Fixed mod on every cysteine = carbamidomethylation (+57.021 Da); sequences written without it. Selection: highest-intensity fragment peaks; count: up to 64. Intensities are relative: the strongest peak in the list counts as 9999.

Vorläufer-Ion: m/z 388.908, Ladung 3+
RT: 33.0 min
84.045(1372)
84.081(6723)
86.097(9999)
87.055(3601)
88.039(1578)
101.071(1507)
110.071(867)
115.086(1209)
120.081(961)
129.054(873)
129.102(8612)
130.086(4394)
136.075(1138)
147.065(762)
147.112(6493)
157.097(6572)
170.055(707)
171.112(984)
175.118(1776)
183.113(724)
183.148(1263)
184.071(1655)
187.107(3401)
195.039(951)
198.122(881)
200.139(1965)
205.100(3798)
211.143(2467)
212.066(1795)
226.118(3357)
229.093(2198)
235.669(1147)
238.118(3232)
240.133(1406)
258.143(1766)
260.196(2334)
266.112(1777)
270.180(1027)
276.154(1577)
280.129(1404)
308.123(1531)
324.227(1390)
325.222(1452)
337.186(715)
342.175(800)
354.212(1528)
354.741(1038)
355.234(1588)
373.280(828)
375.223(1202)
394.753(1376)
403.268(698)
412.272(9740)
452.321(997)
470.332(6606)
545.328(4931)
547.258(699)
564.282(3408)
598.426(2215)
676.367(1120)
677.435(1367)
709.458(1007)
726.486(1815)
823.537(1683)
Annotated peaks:
| m/z | ion |
|---|---|
| 84.045 | imm Q-NH3 |
| 84.081 | imm K-NH3 |
| 86.097 | imm L/I |
| 87.055 | a(1) |
| 101.071 | imm Q |
| 129.102 | y(1)-H2O |
| 130.086 | y(1)-NH3 |
| 147.112 | y(1) |
| 212.066 | b(2)-NH3 |
| 229.093 | b(2) |
| 235.669 | y(4)^2 |
| 260.196 | y(2) |
| 324.227 | int(PLL) |
| 342.175 | b(3) |
| 354.212 | int(PQK) |
| 355.234 | y(6)-NH3^2 |
| 373.280 | y(3) |
| 412.272 | y(7)^2 |
| 452.321 | y(4)-H2O |
| 470.332 | y(4) |
| 598.426 | y(5) |
| 677.435 | int(PQKPLL) |
| 709.458 | y(6)-NH3 |
| 726.486 | y(6) |
| 823.537 | y(7) |
Sequences that fit:
1) NNLPQKPLLK | very high, 99%
Modified residues: none | Calculated mass: 1163.7026 Da | Share of listed intensity explained: 54% | Cleavages seen: 8 of 9 | Protein match: Uncharacterized protein (MEDL_68361, A0A8S3VGG7) | Residues: 343-352 | Organism: Mytilus edulis | Neutral mass: 1163.702 Da | Residues the ladder does not order: none

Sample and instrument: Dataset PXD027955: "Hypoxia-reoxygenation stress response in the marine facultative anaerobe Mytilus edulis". The sample was sourced from Mytilus edulis. Sample conditions: material: digestive gland mitochondria; extract: phosphoprotein enrichment; treatment: normoxic control. The digestion used trypsin. Mass spectrometer: Q Exactive.